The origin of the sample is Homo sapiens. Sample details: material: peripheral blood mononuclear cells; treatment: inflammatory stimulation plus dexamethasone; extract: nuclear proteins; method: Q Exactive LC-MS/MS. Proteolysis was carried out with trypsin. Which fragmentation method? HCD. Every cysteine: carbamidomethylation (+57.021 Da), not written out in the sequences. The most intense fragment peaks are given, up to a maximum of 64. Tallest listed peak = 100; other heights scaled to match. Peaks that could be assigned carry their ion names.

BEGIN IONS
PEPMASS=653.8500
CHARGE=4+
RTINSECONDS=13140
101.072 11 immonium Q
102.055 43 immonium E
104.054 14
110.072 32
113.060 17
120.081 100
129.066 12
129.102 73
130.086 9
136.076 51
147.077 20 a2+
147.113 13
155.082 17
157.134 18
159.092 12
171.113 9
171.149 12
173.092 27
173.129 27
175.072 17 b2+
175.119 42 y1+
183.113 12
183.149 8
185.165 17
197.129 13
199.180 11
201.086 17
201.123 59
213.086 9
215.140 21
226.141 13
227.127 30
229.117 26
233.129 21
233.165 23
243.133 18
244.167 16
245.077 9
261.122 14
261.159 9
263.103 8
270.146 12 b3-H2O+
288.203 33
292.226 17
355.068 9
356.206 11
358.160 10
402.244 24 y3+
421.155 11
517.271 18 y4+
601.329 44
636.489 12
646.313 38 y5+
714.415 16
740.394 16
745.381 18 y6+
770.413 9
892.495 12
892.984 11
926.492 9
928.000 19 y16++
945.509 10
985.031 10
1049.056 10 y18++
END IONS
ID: SSLEVELAAKEREIAQLVEDVQR, fairly confident
Modified residues: none
Precursor mass error: -4.1 ppm
Backbone bonds with an ion: 8 of 22
Neutral mass: 2611.371 Da